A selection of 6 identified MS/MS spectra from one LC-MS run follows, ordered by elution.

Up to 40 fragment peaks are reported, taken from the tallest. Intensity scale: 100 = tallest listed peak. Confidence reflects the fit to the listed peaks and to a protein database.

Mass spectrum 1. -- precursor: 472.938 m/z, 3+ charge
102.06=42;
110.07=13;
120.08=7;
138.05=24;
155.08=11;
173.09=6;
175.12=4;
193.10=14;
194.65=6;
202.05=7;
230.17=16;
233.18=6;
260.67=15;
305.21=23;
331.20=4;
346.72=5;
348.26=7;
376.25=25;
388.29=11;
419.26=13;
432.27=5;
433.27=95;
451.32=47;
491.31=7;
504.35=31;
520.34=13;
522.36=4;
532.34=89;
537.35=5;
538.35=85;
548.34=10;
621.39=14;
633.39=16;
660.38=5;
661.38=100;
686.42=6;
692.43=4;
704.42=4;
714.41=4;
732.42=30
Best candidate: (+304.21)-AGVEAM(+15.99)SK(+304.21)
ID confidence: 99%
Runners-up: none in contention
Assigned peaks: 661.38 = b_4, 433.27 = b_2, 532.34 = b_3, 538.35 = y_2, 451.32 = y_1, 102.06 = imm E, 504.35 = a_3, 732.42 = b_5, 376.25 = b_1, 305.21 = intact tag, 633.39 = a_4, 260.67 = y_2-18^2+, 621.39 = y_3-64, 520.34 = y_2-18, 348.26 = a_1, 692.43 = y_4-64, 714.41 = b_5-18, 704.42 = a_5

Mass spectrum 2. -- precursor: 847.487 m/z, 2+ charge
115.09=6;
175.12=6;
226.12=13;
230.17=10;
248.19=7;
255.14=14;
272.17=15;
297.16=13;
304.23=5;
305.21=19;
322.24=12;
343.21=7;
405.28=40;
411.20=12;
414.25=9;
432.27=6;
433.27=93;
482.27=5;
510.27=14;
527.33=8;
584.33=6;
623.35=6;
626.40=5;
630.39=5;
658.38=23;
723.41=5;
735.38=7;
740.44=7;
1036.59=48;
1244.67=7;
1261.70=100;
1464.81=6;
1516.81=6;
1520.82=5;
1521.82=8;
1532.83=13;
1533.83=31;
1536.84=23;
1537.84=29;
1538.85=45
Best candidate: (+304.21)-QPQPAQNVLAAPR
ID confidence: 99%
Runners-up: none in contention
Assigned peaks: 1261.70 = y_12, 433.27 = b_1, 1036.59 = y_10, 405.28 = a_1, 658.38 = b_3, 305.21 = intact tag, 272.17 = y_2, 255.14 = y_2-17, 510.27 = PAQNV internal, 226.12 = PQ internal, 297.16 = QPA internal, 411.20 = PAQN internal, 414.25 = y_4, 527.33 = y_5, 740.44 = y_7, 343.21 = y_3, 1244.67 = y_12-17, 175.12 = y_1, 623.35 = PAQNVL internal, 630.39 = a_3, 626.40 = y_6, 723.41 = y_7-17

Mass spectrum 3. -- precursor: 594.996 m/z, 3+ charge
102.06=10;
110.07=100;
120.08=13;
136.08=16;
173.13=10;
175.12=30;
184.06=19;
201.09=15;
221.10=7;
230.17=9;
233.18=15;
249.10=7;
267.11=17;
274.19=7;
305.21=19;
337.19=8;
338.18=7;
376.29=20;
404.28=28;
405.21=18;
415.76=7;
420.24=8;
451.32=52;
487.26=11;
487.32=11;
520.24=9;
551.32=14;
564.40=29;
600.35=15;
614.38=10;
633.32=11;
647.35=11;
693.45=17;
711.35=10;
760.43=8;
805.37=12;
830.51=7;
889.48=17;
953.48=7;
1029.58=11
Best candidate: (+304.21)-VM(+15.99)C(+57.02)IEHEIK(+304.21)
ID confidence: 99%
Runners-up: none in contention
Assigned peaks: 110.07 = imm H, 451.32 = y_1, 564.40 = y_2, 404.28 = b_1, 376.29 = a_1, 305.21 = intact tag, 889.48 = b_5-64, 693.45 = y_3, 267.11 = EH internal, 551.32 = b_2, 487.32 = b_2-64, 647.35 = b_3-64, 102.06 = imm E, 711.35 = b_3, 760.43 = b_4-64, 249.10 = EH-18 internal, 953.48 = b_5, 415.76 = y_4^2+, 830.51 = y_4

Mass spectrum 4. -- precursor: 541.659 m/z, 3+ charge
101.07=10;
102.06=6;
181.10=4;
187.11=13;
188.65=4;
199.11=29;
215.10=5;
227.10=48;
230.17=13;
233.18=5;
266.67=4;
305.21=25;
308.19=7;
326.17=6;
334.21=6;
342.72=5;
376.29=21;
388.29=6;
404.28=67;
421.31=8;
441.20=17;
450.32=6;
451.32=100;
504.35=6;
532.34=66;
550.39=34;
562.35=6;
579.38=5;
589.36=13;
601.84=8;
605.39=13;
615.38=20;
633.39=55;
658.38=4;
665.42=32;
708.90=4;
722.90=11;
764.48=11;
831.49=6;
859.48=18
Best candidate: (+304.21)-VQTPEVDVK(+304.21)
ID confidence: 99%
Runners-up: none in contention
Assigned peaks: 451.32 = y_1, 404.28 = b_1, 532.34 = b_2, 633.39 = b_3, 227.10 = PE internal, 550.39 = y_2, 665.42 = y_3, 199.11 = TP internal, 305.21 = intact tag, 376.29 = a_1, 615.38 = b_3-18, 859.48 = b_5, 441.20 = PEVD internal, 605.39 = a_3, 187.11 = VD-28 internal, 764.48 = y_4, 101.07 = imm Q, 601.84 = y_8-17^2+, 326.17 = PEV internal, 504.35 = a_2, 102.06 = imm E, 831.49 = a_5, 215.10 = VD internal, 181.10 = TP-18 internal

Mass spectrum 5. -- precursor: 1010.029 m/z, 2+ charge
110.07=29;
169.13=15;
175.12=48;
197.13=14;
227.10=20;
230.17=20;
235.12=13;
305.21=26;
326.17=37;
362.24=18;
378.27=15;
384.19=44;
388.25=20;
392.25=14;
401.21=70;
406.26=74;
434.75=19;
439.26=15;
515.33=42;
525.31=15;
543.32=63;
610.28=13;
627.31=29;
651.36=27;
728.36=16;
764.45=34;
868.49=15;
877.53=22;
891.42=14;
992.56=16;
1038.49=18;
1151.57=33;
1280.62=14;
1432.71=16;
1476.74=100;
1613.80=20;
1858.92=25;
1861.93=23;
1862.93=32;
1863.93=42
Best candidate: (+304.21)-THPVEIFYTPEPER
ID confidence: 99%
Runners-up: none in contention
Assigned peaks: 1476.74 = y_12, 406.26 = b_1, 401.21 = y_3, 543.32 = b_2, 175.12 = y_1, 384.19 = y_3-17, 515.33 = a_2, 326.17 = PVE internal, 1151.57 = y_9, 110.07 = imm H, 627.31 = y_5, 305.21 = intact tag, 227.10 = PE internal, 1613.80 = y_13, 1038.49 = y_8, 728.36 = y_6, 439.26 = PVEI internal, 525.31 = b_2-18, 378.27 = a_1, 868.49 = b_5, 169.13 = PV-28 internal, 1280.62 = y_10, 197.13 = PV internal, 891.42 = y_7, 235.12 = HP internal, 610.28 = y_5-17

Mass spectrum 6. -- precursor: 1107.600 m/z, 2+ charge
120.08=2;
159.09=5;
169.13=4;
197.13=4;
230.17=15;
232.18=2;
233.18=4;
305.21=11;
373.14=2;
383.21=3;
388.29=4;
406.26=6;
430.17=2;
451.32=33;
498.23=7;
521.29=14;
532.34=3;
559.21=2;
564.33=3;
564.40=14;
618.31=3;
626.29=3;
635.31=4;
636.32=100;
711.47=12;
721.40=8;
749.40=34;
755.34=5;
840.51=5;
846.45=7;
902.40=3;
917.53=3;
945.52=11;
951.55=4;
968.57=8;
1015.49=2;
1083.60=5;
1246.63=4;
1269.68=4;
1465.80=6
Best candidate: (+304.21)-TDDIPVWDQEFLK(+304.21)
ID confidence: 99%
Runners-up: none in contention
Assigned peaks: 636.32 = b_3, 749.40 = b_4, 451.32 = y_1, 564.40 = y_2, 521.29 = b_2, 711.47 = y_3, 945.52 = b_6, 305.21 = intact tag, 968.57 = y_5, 721.40 = a_4, 498.23 = PVWD internal, 846.45 = b_5, 1465.80 = y_9, 406.26 = b_1, 159.09 = imm W, 840.51 = y_4, 1083.60 = y_6, 755.34 = PVWDQE internal, 197.13 = PV internal, 951.55 = y_5-17, 1246.63 = b_8, 169.13 = PV-28 internal, 1269.68 = y_7, 626.29 = PVWDQ internal, 917.53 = a_6, 383.21 = PVW internal, 618.31 = b_3-18, 430.17 = WDQ internal, 373.14 = DQE internal, 559.21 = WDQE internal, 120.08 = imm F

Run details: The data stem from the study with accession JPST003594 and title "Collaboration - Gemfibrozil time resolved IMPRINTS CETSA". The sample analysed here came from Homo sapiens. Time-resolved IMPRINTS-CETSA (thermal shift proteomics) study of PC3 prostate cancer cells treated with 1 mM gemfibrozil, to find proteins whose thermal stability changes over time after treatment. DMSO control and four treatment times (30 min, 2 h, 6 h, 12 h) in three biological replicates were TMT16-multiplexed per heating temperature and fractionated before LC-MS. Experimental condition: strain: PC3; fraction: 8. Digestion of the proteins employed trypsin. Run on Q Exactive, fragmented with HCD.